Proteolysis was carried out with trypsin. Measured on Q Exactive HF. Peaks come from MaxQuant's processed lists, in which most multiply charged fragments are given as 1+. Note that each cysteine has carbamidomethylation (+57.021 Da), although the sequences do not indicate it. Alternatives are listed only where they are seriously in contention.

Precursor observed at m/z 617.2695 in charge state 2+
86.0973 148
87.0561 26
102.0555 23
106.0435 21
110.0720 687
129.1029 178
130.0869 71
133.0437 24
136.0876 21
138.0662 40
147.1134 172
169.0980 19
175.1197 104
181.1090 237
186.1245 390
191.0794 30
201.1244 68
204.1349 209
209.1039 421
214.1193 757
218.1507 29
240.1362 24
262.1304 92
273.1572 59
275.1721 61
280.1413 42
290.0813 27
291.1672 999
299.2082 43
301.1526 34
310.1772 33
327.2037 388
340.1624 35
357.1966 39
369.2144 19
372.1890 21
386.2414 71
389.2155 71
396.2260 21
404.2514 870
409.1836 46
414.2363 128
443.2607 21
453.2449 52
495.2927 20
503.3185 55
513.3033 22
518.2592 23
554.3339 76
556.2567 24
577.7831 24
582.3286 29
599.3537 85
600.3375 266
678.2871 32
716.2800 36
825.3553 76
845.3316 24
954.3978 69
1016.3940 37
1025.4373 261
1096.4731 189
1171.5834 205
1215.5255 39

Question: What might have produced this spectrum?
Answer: HAAEFCENGAK, probability 99%

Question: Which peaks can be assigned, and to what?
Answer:
* 87.0561 = imm(N)
* 102.0555 = imm(E)
* 110.0720 = imm(H)
* 129.1029 = y(1)-H2O
* 130.0869 = y(1)-NH3
* 133.0437 = imm(C(cam))
* 147.1134 = y(1)
* 181.1090 = a(2)
* 201.1244 = y(2)-NH3
* 209.1039 = b(2)
* 218.1507 = y(2)
* 262.1304 = b(3)-H2O
* 275.1721 = y(3)
* 280.1413 = b(3)
* 372.1890 = y(4)-NH3
* 389.2155 = y(4)
* 409.1836 = b(4)
* 518.2592 = y(5)
* 556.2567 = b(5)
* 678.2871 = y(6)
* 716.2800 = b(6)
* 825.3553 = y(7)
* 845.3316 = b(7)
* 954.3978 = y(8)
* 1016.3940 = b(9)
* 1025.4373 = y(9)
* 1096.4731 = y(10)

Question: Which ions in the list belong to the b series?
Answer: b2, b3, b4, b5, b6, b7 and b9.

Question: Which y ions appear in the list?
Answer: y1, y2, y3, y4, y5, y6, y7, y8, y9 and y10.

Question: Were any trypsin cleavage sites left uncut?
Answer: No missed sites.

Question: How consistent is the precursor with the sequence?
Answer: Since the calculated m/z is 617.2695, the error works out to 0.0 ppm.